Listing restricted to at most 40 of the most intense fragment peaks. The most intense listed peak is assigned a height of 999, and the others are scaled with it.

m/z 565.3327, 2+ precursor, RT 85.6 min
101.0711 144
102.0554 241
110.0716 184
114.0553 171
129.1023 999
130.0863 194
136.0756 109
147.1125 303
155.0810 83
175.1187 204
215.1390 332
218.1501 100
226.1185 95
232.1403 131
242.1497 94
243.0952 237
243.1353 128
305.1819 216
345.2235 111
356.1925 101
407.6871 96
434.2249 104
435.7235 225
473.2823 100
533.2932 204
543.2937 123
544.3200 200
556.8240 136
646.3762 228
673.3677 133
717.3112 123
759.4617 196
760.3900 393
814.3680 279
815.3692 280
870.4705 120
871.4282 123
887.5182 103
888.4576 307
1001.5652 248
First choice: KNQLIVESAK
Certainty: firm
PTMs: none
Formula: C49H88N14O16
Calculated monoisotopic mass: 1128.6503 Da
Bonds covered: 9 of 9
Protein: Dynein axonemal heavy chain 3 (DNAH3, Q8TD57)
Fragment annotation:
  101.0711 imm(Q)
  102.0554 imm(E)
  129.1023 y1-H2O
  130.0863 y1-NH3
  147.1125 y1
  218.1501 y2
  226.1185 b2-NH3
  305.1819 y3
  356.1925 internal NQL
  434.2249 y4
  533.2932 y5
  556.8240 p-NH3++
  646.3762 y6
  759.4617 y7
  887.5182 y8
  1001.5652 y9

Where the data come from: Material from Homo sapiens was analysed. Conditions of this sample: material: ejaculated spermatozoa. Digested with trypsin. The method of fragmentation was HCD.